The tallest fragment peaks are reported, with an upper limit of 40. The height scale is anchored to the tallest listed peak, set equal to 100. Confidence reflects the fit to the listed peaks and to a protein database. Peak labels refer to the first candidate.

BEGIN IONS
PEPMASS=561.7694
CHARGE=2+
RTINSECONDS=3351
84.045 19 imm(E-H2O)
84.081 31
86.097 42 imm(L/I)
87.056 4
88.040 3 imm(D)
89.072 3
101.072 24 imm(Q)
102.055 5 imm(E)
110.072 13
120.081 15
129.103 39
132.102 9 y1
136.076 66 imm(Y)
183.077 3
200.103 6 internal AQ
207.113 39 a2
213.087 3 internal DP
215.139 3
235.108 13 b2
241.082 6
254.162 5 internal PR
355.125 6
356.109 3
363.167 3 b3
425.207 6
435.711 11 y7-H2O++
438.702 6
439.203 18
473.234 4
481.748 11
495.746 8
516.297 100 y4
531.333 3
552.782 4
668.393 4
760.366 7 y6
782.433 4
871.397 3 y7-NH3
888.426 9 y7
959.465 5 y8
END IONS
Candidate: YAQEDPRML, probability 99%
Modified residues: none | Calculated monoisotopic mass: 1121.5175 Da | Mass error: +6.0 ppm | Explained intensity: 66% | Bonds covered: 5 of 8 | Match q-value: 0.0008 | Protein: Ribosomal protein S6 kinase delta-1 (RPS6KC1, Q96S38) | Residues: 768-776 | Protein's organism: Homo sapiens | Residues the ladder does not order: E4-D5, P6-M8

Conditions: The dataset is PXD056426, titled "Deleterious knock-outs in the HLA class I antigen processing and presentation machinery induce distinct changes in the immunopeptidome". This sample is of Homo sapiens origin. Sample conditions: strain: HAP1; material: cultured cells; extract: HLA class I immunopeptides (W6/32 immunoprecipitation). The samples were not digested with a protease. Instrument: Q Exactive HF, HCD.